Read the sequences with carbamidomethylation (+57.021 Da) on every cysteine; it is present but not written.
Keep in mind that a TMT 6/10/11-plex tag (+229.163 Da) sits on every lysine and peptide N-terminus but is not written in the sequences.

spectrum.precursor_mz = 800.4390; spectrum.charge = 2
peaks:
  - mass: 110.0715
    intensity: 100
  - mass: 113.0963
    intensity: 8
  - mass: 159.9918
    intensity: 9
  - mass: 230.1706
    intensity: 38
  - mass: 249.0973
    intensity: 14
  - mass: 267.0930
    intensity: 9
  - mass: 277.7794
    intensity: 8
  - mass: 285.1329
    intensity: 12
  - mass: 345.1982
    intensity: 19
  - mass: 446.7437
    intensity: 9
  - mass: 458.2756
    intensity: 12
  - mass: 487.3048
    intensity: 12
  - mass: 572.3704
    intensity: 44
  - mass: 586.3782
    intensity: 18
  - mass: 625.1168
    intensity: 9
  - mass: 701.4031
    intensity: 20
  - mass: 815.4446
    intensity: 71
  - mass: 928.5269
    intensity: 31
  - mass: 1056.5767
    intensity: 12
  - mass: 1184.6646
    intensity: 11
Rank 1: GSLVDNIQQHFL (prob. 0.99)
Modifications: only the fixed ones | Theoretical neutral mass: 1598.8619 Da | Mass error: +0.9 ppm | Intensity explained: 70% | Cleavages seen: 7 of 11 | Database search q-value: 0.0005 | Source protein: Acidic fibroblast growth factor intracellular-binding protein (FIBP, O43427) | Protein positions: 153-164 | Species: Homo sapiens | Observed mass: 1598.863 Da | Cleavage: one end was not made by the enzyme | Order not shown by the fragments: G1-L3, H10-L12
Interpreted peaks: imm H at 110.0715, tag ion at 230.1706, internal HF at 285.1329, b3 at 487.3048, b4 at 586.3782, b5 at 701.4031, b6 at 815.4446, b7 at 928.5269, b8 at 1056.5767, b9 at 1184.6646

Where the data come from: Organism: Homo sapiens. Sample conditions: material: lysate mix of HEK293, K-562, HepG2 cells and placenta; method: kinobeads pull-down, TMT labelled. The digesting enzyme was trypsin.